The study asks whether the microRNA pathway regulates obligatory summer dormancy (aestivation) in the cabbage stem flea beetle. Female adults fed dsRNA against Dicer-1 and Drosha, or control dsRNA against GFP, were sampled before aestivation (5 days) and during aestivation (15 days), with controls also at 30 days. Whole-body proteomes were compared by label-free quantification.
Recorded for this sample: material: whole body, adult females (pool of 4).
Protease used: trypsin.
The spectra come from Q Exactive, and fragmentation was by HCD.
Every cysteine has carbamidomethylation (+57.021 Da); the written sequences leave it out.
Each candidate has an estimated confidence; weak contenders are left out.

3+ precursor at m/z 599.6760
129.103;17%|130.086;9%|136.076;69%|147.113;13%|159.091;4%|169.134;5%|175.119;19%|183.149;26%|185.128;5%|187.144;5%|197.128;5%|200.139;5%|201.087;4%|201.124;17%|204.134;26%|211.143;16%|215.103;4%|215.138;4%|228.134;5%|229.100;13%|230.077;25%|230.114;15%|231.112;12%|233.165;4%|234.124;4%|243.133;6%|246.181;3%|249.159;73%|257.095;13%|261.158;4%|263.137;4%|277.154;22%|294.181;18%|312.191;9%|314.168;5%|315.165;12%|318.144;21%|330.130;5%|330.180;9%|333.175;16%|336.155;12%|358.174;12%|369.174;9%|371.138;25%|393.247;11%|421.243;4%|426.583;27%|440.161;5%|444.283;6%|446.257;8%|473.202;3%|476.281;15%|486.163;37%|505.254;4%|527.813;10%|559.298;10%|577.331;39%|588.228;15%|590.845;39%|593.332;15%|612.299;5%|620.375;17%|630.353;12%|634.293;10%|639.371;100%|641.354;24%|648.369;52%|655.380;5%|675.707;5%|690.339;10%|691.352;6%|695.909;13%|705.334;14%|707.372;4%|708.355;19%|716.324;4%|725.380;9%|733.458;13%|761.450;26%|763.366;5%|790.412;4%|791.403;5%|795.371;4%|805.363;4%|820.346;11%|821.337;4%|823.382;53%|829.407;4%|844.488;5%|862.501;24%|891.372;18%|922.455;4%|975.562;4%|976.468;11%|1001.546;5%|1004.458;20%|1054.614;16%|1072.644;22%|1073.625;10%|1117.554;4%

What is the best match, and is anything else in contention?
YISTFLPLTLATTSLR
Match probability: 99%

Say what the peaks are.
136.08 Imm-Y, 175.12 y1, 249.16 a2, 277.15 b2, 294.18 internal PLT-H2O, 312.19 internal PLT, 318.14 internal STF-H2O, 336.16 internal STF, 476.28 y4, 527.81 y10-H2O(2+), 577.33 y5, 612.30 b5, 630.35 y6-H2O, 648.37 y6, 707.37 b6-H2O, 725.38 b6, 761.45 y7, 844.49 y8-H2O, 862.50 y8, 1054.61 y10-H2O, 1072.64 y10

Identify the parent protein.
Uncharacterized protein (PSYICH_LOCUS2187, A0A9P0G875), residues 739 to 754.

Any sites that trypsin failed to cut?
Missed sites: 0.

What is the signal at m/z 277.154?
m/z 277.154 = b2; the first 2 residues (YI), charge 1+.

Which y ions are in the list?
y1, y4, y5, y6, y7, y8 and y10.